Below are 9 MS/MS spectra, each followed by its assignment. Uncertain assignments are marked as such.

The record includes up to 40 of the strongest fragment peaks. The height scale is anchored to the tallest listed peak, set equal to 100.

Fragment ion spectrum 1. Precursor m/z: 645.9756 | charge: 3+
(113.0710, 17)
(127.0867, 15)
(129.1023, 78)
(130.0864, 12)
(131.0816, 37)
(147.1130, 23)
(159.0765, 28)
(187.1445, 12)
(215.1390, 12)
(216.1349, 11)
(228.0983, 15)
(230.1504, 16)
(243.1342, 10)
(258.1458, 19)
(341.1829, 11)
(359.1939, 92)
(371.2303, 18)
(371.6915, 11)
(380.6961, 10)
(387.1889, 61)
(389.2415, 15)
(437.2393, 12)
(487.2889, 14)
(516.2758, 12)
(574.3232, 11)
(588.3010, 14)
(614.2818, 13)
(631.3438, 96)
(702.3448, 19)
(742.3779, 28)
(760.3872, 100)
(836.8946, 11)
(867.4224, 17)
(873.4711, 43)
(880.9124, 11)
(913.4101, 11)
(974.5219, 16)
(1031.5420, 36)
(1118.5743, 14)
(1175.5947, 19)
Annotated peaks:
ion	m/z
y1-18	129.1023
y1-17	130.0864
int(GT-28)	131.0816
y1	147.1130
int(GT)	159.0765
int(TL-28)	187.1445
int(TL)	215.1390
int(SK)	216.1349
int(LE)	243.1342
y3-18	341.1829
y3	359.1939
y7-18^2	371.6915
y7^2	380.6961
int(LEGS)	387.1889
y8^2	437.2393
y4	487.2889
y10^2	516.2758
y5	574.3232
y12^2	588.3010
y6	631.3438
y14^2	702.3448
y7-18	742.3779
y7	760.3872
b17^2	836.8946
y17^2	867.4224
y8	873.4711
y9	974.5219
y10	1031.5420
y11	1118.5743
y12	1175.5947
Potential peptides:
1) (+42.01)-GTSDKNNGSGTLEGSKPDK at M+2	99%
PTMs: acetylation on the N-terminus | Share of listed intensity explained: 85%

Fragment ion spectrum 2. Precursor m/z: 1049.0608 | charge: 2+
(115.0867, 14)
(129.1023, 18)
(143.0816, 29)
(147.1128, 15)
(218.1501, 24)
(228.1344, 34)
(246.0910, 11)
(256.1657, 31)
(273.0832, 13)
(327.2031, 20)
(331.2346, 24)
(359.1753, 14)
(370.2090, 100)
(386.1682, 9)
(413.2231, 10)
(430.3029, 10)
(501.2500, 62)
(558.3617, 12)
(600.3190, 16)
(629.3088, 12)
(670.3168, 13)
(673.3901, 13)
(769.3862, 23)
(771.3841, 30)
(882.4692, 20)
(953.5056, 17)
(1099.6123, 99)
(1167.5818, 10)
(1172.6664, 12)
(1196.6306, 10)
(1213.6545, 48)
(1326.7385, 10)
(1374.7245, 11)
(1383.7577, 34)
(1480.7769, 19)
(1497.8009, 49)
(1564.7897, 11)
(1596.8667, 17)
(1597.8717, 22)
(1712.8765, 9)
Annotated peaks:
ion	m/z
y1-18	129.1023
y1	147.1128
y2	218.1501
int(LN)	228.1344
y3	331.2346
y4	430.3029
y5	558.3617
int(PSNKDQ)	670.3168
y6	673.3901
y10	1099.6123
y11-17	1196.6306
y11	1213.6545
y12	1326.7385
y13	1383.7577
y14-17	1480.7769
y14	1497.8009
y15	1596.8667
y15+i	1597.8717
Potential peptides:
1) (+42.01)-VLN(+0.98)MVNGLNPSNKDQVLAK	90%
PTMs: acetylation on the N-terminus and deamidation on N3 | Precursor error: +6.4 ppm | Share of listed intensity explained: 49%

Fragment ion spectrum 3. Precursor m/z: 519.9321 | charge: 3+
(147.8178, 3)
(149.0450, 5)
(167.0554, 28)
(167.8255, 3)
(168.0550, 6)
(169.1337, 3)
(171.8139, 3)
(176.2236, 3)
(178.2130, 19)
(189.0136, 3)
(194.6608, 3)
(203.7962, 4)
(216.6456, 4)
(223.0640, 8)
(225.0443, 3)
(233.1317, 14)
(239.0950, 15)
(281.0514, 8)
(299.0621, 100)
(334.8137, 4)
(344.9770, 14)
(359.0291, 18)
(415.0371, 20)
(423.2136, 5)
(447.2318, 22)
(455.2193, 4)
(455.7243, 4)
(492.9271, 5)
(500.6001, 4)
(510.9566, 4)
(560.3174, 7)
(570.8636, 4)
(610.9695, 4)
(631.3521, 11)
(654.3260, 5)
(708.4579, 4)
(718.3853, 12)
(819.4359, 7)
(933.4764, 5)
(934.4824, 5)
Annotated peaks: none
Potential peptides: unidentified

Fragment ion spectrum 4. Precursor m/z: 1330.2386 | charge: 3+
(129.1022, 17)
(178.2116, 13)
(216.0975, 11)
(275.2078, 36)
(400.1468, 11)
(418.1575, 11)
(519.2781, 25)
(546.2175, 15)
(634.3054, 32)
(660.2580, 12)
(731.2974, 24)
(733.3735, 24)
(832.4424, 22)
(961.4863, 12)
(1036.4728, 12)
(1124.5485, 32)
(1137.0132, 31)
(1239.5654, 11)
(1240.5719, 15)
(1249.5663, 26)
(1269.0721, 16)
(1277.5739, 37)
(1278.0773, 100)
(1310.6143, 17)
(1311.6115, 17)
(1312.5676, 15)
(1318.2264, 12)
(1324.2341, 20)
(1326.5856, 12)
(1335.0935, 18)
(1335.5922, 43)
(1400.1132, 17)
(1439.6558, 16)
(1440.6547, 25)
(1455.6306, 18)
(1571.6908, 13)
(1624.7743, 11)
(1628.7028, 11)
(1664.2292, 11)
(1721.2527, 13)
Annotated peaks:
ion	m/z
y1-18	129.1022
int(SQ)	216.0975
y2	275.2078
b4-18	400.1468
b4	418.1575
y4	519.2781
b5	546.2175
y5	634.3054
b6	660.2580
b7	731.2974
y6	733.3735
y7	832.4424
y8	961.4863
y9	1124.5485
y20^2	1137.0132
y10	1239.5654
y10+i	1240.5719
y22^2	1249.5663
y23-18^2	1269.0721
y23^2	1278.0773
y11	1310.6143
y11+i	1311.6115
y24-18^2	1326.5856
y24^2	1335.5922
y25^2	1400.1132
y12	1439.6558
y12+i	1440.6547
y26-17^2	1455.6306
y28^2	1571.6908
y14	1624.7743
y29^2	1628.7028
y30^2	1664.2292
y31^2	1721.2527
Potential peptides:
1) DSSQQNANSQQEN(+0.98)GPQSN(+0.98)TSEEGKEADYEVVDEDKK at M+2	85%
2) DSSQQNANSQQEN(+0.98)GPQ(+0.98)SNTSEEGKEADYEVVDEDKK at M+2	5%
The site of the modification is ambiguous.
PTMs: deamidation on N13 and deamidation on N18 | Share of listed intensity explained: 85%

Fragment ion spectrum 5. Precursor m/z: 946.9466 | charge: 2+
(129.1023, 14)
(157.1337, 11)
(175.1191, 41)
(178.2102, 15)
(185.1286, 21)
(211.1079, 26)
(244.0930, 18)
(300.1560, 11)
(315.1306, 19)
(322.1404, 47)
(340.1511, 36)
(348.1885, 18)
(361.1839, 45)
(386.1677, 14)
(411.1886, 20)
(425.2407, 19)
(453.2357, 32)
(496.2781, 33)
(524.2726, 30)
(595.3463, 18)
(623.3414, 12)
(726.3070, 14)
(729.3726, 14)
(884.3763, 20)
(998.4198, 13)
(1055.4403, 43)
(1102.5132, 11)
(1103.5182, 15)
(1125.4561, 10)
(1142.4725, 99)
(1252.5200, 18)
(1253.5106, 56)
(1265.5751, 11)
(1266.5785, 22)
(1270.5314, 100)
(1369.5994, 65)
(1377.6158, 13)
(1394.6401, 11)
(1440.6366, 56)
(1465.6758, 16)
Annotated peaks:
ion	m/z
y1-18	129.1023
a2	157.1337
b2	185.1286
b3	300.1560
y3	348.1885
b4-17	411.1886
y6	729.3726
y9	1103.5182
y10	1266.5785
y11-17	1377.6158
y11	1394.6401
y12	1465.6758
Potential peptides:
1) IADQAQYN(+0.98)QMHMLSNK	65%
2) IADQAQYNQ(+0.98)MHMLSNK	10%
3) IADQAQYNQMHMLSNK at M+1	10%

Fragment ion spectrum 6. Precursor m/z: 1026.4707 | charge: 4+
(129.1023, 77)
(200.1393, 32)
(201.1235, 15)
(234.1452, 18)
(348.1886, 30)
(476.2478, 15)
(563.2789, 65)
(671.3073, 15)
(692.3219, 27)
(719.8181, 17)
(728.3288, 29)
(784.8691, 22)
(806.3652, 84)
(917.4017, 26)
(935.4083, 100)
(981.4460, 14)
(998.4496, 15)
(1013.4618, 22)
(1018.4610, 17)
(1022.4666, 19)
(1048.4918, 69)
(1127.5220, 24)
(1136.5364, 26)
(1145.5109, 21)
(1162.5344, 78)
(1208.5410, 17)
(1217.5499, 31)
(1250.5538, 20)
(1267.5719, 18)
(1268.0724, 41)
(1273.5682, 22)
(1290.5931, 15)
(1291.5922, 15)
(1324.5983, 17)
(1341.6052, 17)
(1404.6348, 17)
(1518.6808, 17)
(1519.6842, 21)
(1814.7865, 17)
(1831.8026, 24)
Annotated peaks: none
Potential peptides: no peptide assigned

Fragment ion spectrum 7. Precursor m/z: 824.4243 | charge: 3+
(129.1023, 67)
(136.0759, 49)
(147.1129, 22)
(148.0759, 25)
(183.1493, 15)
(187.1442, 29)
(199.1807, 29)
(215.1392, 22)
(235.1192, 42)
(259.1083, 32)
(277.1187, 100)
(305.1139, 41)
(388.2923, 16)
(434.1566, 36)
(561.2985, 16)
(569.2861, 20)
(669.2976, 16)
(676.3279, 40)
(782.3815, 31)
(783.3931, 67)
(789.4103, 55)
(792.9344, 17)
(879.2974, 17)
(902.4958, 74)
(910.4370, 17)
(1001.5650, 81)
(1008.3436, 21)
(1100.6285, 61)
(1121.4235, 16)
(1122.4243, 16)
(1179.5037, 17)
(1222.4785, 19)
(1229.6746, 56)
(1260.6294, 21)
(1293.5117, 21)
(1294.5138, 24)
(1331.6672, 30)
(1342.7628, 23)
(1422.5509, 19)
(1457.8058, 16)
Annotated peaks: none
Potential peptides: none found

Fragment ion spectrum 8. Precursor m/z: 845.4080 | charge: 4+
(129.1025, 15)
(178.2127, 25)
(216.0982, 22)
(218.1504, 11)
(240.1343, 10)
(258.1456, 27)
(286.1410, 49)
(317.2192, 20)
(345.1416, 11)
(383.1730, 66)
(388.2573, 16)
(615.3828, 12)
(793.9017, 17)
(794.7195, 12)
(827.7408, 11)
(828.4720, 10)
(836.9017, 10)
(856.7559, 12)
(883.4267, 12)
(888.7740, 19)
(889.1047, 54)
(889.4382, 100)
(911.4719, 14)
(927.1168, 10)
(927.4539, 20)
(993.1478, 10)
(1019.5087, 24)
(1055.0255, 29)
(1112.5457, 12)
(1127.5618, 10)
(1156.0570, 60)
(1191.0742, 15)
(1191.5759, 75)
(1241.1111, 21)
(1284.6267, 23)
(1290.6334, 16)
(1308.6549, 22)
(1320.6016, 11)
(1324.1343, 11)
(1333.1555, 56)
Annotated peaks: none
Potential peptides: not identified

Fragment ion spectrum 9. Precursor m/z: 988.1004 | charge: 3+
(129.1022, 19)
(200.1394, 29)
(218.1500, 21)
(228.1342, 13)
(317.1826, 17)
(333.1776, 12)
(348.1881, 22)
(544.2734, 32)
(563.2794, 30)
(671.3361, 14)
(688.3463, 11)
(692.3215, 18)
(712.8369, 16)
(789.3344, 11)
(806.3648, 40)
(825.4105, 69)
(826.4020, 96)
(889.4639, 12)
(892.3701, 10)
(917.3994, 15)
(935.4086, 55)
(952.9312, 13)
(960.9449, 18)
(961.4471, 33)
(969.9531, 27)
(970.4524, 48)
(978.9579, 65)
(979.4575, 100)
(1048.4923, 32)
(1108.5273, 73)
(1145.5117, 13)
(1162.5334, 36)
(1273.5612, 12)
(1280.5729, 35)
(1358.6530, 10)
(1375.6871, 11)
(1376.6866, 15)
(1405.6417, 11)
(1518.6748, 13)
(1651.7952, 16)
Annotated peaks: none
Potential peptides: unknown

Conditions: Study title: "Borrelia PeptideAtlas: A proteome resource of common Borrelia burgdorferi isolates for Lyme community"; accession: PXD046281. Organism of origin: Borreliella burgdorferi. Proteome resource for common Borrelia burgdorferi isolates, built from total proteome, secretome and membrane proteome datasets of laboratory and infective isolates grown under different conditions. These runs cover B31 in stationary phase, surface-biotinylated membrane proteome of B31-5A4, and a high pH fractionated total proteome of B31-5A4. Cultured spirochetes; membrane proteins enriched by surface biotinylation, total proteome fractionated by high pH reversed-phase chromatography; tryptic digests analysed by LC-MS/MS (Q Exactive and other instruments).